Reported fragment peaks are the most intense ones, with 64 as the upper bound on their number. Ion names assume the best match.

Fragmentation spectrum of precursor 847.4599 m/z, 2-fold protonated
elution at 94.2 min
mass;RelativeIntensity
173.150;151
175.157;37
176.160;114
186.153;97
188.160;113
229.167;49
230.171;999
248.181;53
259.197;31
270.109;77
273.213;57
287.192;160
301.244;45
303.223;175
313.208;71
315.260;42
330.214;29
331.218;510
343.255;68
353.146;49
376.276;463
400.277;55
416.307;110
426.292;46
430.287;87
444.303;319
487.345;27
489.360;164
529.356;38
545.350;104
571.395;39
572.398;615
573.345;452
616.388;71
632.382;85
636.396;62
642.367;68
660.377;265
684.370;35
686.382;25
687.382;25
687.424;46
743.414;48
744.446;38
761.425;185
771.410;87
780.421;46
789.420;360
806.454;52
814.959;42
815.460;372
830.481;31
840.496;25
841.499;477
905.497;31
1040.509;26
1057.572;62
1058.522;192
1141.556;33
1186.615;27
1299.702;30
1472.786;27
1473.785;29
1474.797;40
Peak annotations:
376.276	y1
489.360	y2
636.396	y3
905.497	y6
331.218	b1
444.303	b2
573.345	b3
660.377	b4
789.420	b5
1058.522	b8
572.398	y3-64
687.424	y4-64
744.446	y5-64
841.499	y6-64
1057.572	y8-64
1186.615	y9-64
1299.702	y10-64
426.292	b2-18
642.367	b4-18
771.410	b5-18
1040.509	b8-18
1141.556	b9-64
303.223	a1
416.307	a2
545.350	a3
632.382	a4
761.425	a5
815.460	precursor-64^2
270.109	internal PGD
230.171	cleaved tag
Proposed sequence: (+229.16)-TLESEPGDM(+15.99)LK(+229.16)
Match probability: 0.99
Next best: none found
Modified residues: a TMT 6/10/11-plex tag on the N-terminus, oxidation on M9 and a TMT 6/10/11-plex tag on K11; Chemical formula: C67[13C]8H126N14[15N]2O25S; Monoisotopic mass: 1692.9010 Da; Share of listed intensity explained: 77%; Backbone bonds with an ion: 8 of 10; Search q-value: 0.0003; Protein: S1 motif domain-containing protein (EMIHUDRAFT_69198, R1B4C7); Organism: Emiliania huxleyi; Stretches of unproven order: P6-D8

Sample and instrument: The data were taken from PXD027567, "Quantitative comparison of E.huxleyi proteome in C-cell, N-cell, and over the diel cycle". In terms of species, the sample is from Emiliania huxleyi. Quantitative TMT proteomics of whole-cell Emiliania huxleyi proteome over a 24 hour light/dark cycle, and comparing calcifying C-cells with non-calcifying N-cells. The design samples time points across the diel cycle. Proteolytic enzyme: trypsin. Note that the data were acquired on Q Exactive HF with HCD fragmentation.